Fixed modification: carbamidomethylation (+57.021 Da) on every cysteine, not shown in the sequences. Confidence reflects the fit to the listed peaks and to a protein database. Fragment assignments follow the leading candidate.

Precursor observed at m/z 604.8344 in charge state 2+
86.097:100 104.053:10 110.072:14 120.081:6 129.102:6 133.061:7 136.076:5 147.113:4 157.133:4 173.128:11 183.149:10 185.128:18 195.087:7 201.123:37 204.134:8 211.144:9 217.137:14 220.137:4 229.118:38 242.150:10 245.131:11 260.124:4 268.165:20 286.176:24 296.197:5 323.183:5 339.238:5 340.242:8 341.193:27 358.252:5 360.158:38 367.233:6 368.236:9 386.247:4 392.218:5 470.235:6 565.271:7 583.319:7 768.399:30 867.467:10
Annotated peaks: 147.113 = y1 +K | 204.134 = y2 +G | 341.193 = y3 +H | 470.235 = y4 +E | 583.319 = y5 +L | 768.399 = y7 +GQ | 867.467 = y8 +V | 229.118 = b2 +LD | 129.102 = y1-H2O | 323.183 = y3-H2O | 201.123 = a2 | 195.087 = internal-HG | 242.150 = internal-QL | 86.097 = Imm-L/I | 110.072 = Imm-H
Plausible peptides:
#1 LDLVGQLEHGK: secure
Modified residues: none
Chemical formula: C53H89N15O17
Theoretical neutral mass: 1207.6561 Da
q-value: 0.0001
Protein: Enhancer of translation termination 1 (ETT1, Q08421)
Precursor neutral mass: 1207.654 Da

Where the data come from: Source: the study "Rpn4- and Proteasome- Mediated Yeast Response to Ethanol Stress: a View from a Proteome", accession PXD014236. The sample under study is from Saccharomyces cerevisiae. Sample details: medium: YPD. The protein sample was treated with trypsin for digestion. The instrument used was Q Exactive HF.